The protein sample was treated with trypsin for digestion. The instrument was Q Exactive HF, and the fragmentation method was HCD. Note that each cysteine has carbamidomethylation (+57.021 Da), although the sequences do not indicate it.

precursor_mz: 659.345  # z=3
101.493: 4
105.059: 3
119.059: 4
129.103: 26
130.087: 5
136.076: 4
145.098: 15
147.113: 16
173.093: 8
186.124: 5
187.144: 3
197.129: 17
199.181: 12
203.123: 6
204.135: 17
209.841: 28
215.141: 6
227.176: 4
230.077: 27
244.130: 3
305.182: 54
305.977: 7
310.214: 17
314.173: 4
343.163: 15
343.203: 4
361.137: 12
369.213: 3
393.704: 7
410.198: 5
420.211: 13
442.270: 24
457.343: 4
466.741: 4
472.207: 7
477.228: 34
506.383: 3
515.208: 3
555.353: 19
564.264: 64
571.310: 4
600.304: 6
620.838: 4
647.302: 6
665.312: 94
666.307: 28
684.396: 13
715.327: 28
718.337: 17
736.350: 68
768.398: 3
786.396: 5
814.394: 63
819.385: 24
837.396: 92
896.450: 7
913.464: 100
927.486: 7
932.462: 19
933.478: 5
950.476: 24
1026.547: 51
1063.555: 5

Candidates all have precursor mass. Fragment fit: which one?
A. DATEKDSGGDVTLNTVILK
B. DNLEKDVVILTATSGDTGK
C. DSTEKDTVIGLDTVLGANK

Choice B (DNLEKDVVILTATSGDTGK). Matched b and y ions: 2 for A, 20 for B and 1 for C.

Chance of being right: 99%
What each peak is: 147.113 -> y1 +K, 204.135 -> y2 +G, 305.182 -> y3 +T, 420.211 -> y4 +D, 477.228 -> y5 +G, 564.264 -> y6 +S, 665.312 -> y7 +T, 736.350 -> y8 +A, 837.396 -> y9 +T, 950.476 -> y10 +L, 1063.555 -> y11 +I, 230.077 -> b2 +DN, 343.163 -> b3 +L, 472.207 -> b4 +E, 600.304 -> b5 +K, 715.327 -> b6 +D, 814.394 -> b7 +V, 913.464 -> b8 +V, 1026.547 -> b9 +I, 620.838 -> b11(2+) +LT, 129.103 -> y1-H2O, 130.087 -> y1-NH3, 186.124 -> y2-H2O, 647.302 -> y7-H2O, 718.337 -> y8-H2O, 819.385 -> y9-H2O, 410.198 -> y9-H2O(2+), 932.462 -> y10-H2O, 466.741 -> y10-H2O(2+), 896.450 -> b8-NH3, 786.396 -> a7, 145.098 -> internal TA-CO, 173.093 -> internal TA, 187.144 -> internal LT-CO, 197.129 -> internal LT-H2O, 199.181 -> internal IL-CO, 215.141 -> internal LT, 227.176 -> internal IL, 244.130 -> internal KD, 314.173 -> internal DVV, 361.137 -> internal TSGD, 442.270 -> internal KDVV